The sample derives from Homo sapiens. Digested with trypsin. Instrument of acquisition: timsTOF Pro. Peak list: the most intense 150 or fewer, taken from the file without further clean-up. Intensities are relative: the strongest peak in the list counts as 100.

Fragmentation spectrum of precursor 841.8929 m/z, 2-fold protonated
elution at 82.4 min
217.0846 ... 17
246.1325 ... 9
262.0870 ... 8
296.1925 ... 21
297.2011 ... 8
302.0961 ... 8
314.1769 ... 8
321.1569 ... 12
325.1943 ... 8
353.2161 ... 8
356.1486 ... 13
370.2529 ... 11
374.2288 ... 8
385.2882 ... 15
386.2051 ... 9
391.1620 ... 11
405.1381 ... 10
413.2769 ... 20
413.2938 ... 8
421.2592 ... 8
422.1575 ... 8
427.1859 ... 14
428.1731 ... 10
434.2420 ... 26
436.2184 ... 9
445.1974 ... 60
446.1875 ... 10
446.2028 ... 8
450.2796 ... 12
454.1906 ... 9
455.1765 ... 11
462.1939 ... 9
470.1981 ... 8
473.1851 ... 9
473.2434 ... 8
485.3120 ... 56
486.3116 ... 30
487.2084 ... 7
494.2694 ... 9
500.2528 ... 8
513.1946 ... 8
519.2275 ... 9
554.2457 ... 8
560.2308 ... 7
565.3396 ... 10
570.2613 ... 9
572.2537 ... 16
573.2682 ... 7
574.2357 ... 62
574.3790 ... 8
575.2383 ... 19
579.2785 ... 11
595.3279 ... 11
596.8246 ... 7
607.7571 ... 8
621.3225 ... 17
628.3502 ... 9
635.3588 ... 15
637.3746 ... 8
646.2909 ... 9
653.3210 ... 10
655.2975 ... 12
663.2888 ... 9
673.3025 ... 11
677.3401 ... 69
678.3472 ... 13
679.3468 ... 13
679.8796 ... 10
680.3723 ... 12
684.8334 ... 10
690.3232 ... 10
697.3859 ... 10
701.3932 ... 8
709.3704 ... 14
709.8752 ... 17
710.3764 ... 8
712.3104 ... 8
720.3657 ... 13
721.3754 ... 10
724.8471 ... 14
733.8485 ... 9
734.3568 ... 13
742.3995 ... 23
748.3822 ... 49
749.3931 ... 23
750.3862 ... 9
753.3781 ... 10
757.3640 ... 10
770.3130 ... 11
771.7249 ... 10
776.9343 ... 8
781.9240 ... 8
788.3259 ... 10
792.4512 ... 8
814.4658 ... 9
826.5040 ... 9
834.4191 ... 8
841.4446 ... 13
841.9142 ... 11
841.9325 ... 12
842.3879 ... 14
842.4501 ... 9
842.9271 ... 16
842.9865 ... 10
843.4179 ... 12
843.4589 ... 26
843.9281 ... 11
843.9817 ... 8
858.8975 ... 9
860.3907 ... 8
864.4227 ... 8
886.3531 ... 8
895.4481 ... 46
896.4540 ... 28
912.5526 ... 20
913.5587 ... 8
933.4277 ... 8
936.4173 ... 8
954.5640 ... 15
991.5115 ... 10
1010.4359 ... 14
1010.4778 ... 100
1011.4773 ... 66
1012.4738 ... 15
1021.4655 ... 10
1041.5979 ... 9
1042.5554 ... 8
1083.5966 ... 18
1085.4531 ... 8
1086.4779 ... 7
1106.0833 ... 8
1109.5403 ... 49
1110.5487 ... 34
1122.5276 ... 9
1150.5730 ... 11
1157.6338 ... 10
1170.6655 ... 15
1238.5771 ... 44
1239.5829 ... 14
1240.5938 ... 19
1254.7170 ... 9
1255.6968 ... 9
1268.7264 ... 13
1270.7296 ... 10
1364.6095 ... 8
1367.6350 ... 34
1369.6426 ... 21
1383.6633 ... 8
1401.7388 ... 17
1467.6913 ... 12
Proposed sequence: SEVEEVDFAGWLC(pam)K
Confidence: high, 99%
Elemental formula: C75H111N17O25S | Calculated mass: 1681.7658 Da | Matched intensity: 40% | Bonds covered: 10 of 13 | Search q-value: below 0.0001 | Taxon: Homo sapiens | Order not fixed by the main ion series: S1-E2, G10-W11, C13-K14
Assigned peaks: 321.16 -> y2, 434.24 -> y3, 677.34 -> y5, 748.38 -> y6, 895.45 -> y7, 1010.48 -> y8, 1109.54 -> y9, 1238.58 -> y10, 1367.64 -> y11, 733.85 -> y12++, 217.08 -> b2, 445.20 -> b4, 574.24 -> b5, 673.30 -> b6, 788.33 -> b7, 724.85 -> y12-H2O++, 427.19 -> b4-H2O, 655.30 -> b6-H2O, 770.31 -> b7-H2O, 391.16 -> DFAG internal, 473.19 -> EEVD internal, 446.20 -> b4 13C, 575.24 -> b5 13C, 678.35 -> y5 13C, 734.36 -> y12++ 13C, 896.45 -> y7 13C, 1011.48 -> y8 13C, 1012.47 -> y8 13C2, 1110.55 -> y9 13C, 1239.58 -> y10 13C, 1240.59 -> y10 13C2
Likely interfering peptide: VTLVVGASQDIIPQLK, 2+, precursor 841.00. Ions: 413.28 -> b4, 826.50 -> y7, 954.56 -> y8, 1041.60 -> y9, 1083.60 -> b11, 1268.73 -> y12